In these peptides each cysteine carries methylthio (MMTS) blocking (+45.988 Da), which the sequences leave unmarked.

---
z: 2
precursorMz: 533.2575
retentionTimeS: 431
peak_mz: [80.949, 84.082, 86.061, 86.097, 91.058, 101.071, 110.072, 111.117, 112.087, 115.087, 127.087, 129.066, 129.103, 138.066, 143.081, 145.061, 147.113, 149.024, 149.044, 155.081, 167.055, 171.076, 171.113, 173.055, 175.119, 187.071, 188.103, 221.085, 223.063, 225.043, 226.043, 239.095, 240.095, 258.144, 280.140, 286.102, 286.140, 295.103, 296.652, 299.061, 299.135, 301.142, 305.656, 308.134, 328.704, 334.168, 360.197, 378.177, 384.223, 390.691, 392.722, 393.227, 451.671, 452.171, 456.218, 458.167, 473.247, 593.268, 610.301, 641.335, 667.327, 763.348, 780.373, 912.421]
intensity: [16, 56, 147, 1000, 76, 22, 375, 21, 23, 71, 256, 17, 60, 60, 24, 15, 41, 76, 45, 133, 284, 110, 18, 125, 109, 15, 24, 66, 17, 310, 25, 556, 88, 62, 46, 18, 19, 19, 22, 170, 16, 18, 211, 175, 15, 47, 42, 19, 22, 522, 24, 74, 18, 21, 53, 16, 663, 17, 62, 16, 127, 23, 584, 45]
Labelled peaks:
  175.12 y1
  360.20 y3
  473.25 y4
  610.30 y5
  305.66 y5²⁺
  667.33 y6
  334.17 y6²⁺
  780.37 y7
  390.69 y7²⁺
  173.06 b2
  286.14 b3
  593.27 b6
  145.06 a2
  258.14 a3
  143.08 int(P[Oxidation]G-CO)
  171.08 int(P[Oxidation]G)
  171.11 int(GL)
  299.14 int(P[Oxidation]GQ)
  308.13 int(P[Oxidation]GH)
  86.10 L/I immonium
  101.07 Q immonium
  110.07 H immonium
  112.09 R-NH3 immonium
Leading candidate: DGLP[Oxidation]GHP[Oxidation]GQR
ID confidence: 90%
Mods: oxidation on P4 and oxidation on P7
Formula: C43H68N16O16
Mass error: +0.5 ppm
Explained intensity: 59%
Backbone bonds with an ion: 7 of 9
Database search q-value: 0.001
Measured neutral mass: 1064.500 Da

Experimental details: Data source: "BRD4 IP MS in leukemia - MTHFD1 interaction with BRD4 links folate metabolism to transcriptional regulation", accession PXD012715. organism=Homo sapiens. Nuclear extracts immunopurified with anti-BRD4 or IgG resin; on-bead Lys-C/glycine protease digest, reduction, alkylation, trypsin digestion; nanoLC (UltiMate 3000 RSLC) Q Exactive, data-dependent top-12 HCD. Sample details: material: nuclear extract of leukemia cells; treatment: IgG control pull-down; extract: BRD4 immunopurification, on-bead digest. Peptides were generated by digestion with trypsin. Fragmentation: HCD; instrument: Q Exactive.